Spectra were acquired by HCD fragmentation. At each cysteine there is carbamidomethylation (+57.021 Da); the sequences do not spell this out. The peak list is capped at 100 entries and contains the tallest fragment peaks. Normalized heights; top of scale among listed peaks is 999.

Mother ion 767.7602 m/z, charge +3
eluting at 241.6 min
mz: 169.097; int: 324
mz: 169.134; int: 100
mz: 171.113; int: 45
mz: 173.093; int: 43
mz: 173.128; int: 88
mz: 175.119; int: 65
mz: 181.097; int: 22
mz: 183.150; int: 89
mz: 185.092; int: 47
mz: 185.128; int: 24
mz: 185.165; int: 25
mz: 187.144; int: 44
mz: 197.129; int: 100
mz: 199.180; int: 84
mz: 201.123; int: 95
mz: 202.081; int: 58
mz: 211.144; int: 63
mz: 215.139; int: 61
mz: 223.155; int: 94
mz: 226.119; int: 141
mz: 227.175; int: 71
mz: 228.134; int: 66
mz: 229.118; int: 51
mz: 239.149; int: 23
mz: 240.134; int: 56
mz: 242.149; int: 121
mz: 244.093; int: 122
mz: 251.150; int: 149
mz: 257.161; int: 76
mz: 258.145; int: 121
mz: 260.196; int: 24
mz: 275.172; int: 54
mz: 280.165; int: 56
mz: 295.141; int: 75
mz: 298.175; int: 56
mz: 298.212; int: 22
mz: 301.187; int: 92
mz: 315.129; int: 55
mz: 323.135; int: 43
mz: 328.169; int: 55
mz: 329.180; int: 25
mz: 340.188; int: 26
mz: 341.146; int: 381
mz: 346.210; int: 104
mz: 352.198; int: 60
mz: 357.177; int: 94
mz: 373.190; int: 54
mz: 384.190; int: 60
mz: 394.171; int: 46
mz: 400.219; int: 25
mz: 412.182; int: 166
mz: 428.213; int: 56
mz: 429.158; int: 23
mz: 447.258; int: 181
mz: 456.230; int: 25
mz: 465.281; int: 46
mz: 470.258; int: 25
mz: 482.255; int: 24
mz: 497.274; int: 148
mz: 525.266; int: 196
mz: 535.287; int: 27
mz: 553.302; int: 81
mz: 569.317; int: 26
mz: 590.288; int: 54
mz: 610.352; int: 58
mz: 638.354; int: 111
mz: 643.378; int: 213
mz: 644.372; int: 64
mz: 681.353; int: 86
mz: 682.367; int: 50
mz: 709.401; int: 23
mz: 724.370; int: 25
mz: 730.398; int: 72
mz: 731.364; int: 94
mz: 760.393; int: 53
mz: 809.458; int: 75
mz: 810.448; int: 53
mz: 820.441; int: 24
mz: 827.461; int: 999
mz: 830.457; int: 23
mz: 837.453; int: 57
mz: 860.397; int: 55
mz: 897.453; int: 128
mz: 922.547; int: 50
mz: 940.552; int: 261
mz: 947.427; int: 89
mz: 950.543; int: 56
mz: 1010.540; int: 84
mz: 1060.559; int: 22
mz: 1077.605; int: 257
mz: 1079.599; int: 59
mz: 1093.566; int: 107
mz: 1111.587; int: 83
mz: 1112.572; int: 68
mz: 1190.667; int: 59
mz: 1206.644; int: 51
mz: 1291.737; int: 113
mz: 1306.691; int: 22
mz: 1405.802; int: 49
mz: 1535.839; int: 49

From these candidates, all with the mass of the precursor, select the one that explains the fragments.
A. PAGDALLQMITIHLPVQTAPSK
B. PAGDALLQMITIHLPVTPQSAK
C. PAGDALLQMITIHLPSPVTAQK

Best fit: C
Compare the matched b and y ions: 17 for A, 17 for B and 19 for C.

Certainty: 99%
Annotated peaks: 275.172 is y2, 346.210 is y3, 447.258 is y4, 643.378 is y6, 730.398 is y7, 827.461 is y8, 940.552 is y9, 1077.605 is y10, 1291.737 is y12, 1535.839 is y14, 169.097 is b2, 226.119 is b3, 341.146 is b4, 412.182 is b5, 525.266 is b6, 638.354 is b7, 897.453 is b9, 1010.540 is b10, 1111.587 is b11, 257.161 is y2-H2O, 258.145 is y2-NH3, 329.180 is y3-NH3, 809.458 is y8-H2O, 810.448 is y8-NH3, 922.547 is y9-H2O, 323.135 is b4-H2O, 394.171 is b5-H2O, 1093.566 is b11-H2O, 1206.644 is b12-H2O, 384.190 is a5, 497.274 is a6, 610.352 is a7, 169.134 is int PV-CO, 173.093 is int TA, 173.128 is int VT-CO, 183.150 is int LP-CO, 185.092 is int PS, 185.128 is int AL, 187.144 is int IT-CO, 197.129 is int PV, 199.180 is int LL-CO, 201.123 is int VT, 211.144 is int LP, 215.139 is int IT, 223.155 is int IH-CO, 227.175 is int LL, 242.149 is int LQ, 244.093 is int AGD, 251.150 is int IH, 280.165 is int LPS-H2O, 298.175 is int LPS, 298.212 is int ALL, 315.129 is int AGDA, 352.198 is int TIH, 357.177 is int GDAL, 373.190 is int LQM, 400.219 is int VTAQ, 465.281 is int ITIH, 553.302 is int PSPVTA